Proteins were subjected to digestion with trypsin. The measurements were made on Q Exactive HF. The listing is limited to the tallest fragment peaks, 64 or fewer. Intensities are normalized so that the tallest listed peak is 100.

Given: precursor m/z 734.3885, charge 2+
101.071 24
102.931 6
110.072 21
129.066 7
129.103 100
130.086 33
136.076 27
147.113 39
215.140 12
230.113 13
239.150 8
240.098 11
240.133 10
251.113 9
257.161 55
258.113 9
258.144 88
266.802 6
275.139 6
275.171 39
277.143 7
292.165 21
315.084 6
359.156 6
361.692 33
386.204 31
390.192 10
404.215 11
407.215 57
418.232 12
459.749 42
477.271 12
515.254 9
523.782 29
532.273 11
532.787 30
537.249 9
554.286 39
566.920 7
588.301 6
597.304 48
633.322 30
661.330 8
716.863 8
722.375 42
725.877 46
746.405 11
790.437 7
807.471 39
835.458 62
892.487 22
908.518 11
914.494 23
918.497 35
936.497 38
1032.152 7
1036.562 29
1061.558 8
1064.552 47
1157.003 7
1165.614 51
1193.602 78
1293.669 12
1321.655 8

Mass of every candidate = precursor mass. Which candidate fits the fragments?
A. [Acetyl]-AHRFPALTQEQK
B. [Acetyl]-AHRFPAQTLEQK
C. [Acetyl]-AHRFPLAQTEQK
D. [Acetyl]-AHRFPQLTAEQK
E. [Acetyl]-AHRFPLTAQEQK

A fits best. Matched ions (b and y): 22 for A, 17 for B, 17 for C, 15 for D and 16 for E.

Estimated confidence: secure
Fragment ions:
101.071,Q immonium
110.072,H immonium
129.103,y1-H2O
130.086,y1-NH3
147.113,y1
215.140,internal-LT
230.113,internal-TQ
251.113,b2
257.161,y2-H2O
258.144,y2-NH3
275.171,y2
359.156,internal-TQE
361.692,b6^2
386.204,y3-H2O
390.192,b3-NH3
404.215,y3
407.215,b3
418.232,b7^2
459.749,b8-H2O^2
515.254,y4-NH3
523.782,b9-H2O^2
532.273,y4
532.787,b9^2
537.249,b4-NH3
554.286,b4
588.301,b10-H2O^2
597.304,b10^2
633.322,y5
661.330,b11^2
722.375,b6
725.877,precursor-NH3^2
746.405,y6
835.458,b7
914.494,y8
918.497,b8-H2O
936.497,b8
1036.562,a9
1061.558,y9
1064.552,b9
1165.614,a10
1193.602,b10
1293.669,a11
1321.655,b11